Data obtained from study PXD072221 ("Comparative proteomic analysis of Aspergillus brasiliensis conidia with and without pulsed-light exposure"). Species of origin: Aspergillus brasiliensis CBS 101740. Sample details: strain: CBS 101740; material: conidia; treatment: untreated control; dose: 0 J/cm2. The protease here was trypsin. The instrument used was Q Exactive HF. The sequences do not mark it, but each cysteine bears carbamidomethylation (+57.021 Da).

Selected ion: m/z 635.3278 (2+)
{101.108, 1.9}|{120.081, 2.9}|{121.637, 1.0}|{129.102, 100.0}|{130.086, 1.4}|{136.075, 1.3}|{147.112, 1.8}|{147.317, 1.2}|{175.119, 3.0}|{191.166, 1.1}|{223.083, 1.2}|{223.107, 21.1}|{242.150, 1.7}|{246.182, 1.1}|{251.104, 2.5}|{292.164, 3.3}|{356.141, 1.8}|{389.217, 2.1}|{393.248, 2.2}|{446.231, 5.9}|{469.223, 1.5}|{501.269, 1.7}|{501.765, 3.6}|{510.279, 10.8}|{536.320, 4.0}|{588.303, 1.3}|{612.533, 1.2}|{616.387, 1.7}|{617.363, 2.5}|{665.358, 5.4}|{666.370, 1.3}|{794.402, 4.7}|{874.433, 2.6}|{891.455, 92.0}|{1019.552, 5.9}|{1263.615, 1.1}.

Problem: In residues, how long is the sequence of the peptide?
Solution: Number of residues: 10.

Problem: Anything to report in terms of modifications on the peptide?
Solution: The answer is no.

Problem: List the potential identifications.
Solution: SYKPEELFTR
Chance of being right: 99%
Close rivals: none

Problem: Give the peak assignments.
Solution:
  891.455 y_7
  223.107 a_2
  510.279 y_8^2
  446.231 y_7^2
  1019.552 y_8
  665.358 y_5
  794.402 y_6
  536.320 y_4
  501.765 y_8-17^2
  292.164 int. YK
  175.119 y_1
  120.081 F immonium
  874.433 y_7-17
  251.104 b_2
  389.217 int. YKP
  101.108 K immonium
  501.269 y_8-18^2
  136.075 Y immonium

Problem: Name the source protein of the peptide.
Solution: Xylulose 5-phosphate/Fructose 6-phosphate phosphoketolase N-terminal domain-containing protein (ASPBRDRAFT_137379, A0A1L9U589), residues 348 to 357.

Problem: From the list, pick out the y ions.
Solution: y1, y4, y5, y6, y7 and y8.